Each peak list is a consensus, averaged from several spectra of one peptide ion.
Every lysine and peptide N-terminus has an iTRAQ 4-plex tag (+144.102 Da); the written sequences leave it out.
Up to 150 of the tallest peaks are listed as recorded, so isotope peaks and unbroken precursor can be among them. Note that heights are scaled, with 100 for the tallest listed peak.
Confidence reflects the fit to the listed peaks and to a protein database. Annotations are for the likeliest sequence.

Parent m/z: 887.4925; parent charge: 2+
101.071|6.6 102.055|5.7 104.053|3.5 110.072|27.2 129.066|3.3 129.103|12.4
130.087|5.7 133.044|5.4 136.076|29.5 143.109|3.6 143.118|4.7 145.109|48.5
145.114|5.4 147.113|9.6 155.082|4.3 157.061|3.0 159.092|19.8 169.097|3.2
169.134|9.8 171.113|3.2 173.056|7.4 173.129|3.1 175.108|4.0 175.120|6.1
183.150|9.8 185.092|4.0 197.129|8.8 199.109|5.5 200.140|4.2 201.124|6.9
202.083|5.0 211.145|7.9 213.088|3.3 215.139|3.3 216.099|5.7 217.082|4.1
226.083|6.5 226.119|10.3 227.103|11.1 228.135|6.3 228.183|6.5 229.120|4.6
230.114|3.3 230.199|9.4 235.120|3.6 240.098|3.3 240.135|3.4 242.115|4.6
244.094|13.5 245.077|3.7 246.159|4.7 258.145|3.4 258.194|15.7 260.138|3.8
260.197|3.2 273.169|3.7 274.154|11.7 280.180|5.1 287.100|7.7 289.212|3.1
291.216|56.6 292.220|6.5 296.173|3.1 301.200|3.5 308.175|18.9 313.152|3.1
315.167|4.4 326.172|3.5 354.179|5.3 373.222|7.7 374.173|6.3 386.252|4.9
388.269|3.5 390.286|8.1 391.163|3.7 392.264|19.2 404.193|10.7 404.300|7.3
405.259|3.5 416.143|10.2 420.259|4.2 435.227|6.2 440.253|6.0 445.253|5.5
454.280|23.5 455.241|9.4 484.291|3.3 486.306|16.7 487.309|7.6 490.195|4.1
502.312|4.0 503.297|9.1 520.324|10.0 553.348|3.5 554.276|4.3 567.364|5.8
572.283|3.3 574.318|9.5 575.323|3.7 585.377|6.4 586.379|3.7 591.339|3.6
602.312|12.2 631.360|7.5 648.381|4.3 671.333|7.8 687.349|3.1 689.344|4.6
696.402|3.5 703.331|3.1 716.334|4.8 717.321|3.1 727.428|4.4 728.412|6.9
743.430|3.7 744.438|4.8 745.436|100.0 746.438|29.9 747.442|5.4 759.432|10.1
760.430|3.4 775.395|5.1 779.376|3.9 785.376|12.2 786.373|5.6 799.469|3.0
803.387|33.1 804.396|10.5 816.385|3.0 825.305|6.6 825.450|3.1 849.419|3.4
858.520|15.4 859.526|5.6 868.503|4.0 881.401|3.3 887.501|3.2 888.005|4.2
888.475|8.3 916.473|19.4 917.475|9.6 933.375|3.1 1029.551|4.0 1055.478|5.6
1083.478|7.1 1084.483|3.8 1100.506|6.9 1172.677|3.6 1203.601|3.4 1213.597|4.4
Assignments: y1 (291.216), y2 (392.264), y3 (520.324), y4 (648.381), y5 (745.436), y6 (858.520), y7^2 (486.306), y9 (1172.677), b1 (308.175), b2 (455.241), b3 (602.312), b4 (689.344), b5 (803.387), b6 (916.473), b7 (1029.551), y3-H2O (502.312), y3-NH3 (503.297), y4-NH3 (631.360), y5-H2O (727.428), y5-NH3 (728.412), b4-H2O (671.333), b5-H2O (785.376), a1 (280.180), a3 (574.318), a5 (775.395), a6 (888.475), precursor^2 (887.501), IP-CO internal (183.150), NI-CO internal (200.140), SN internal (202.083), IP internal (211.145), PQ internal (226.119), NI internal (228.135), QT internal (230.114), SNI internal (315.167), PQQ internal (354.179), immonium Q (101.071), immonium Y (136.076), whole tag (145.109), y1 isotope (292.220), a3 isotope (575.323), y5 isotope (746.438), y5 2nd isotope (747.442), b5-H2O isotope (786.373), b5 isotope (804.396), y6 isotope (859.526), precursor^2 isotope (888.005), b6 isotope (917.475)
Suggested sequence: YFFSNIIPQQTK, almost certain, 99%
Mods: only the fixed ones
Calculated monoisotopic mass: 1772.9705 Da
Matched intensity: 52%
Residues the ladder does not order: none

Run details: organism=Plasmodium falciparum. Note that fragmentation was by HCD.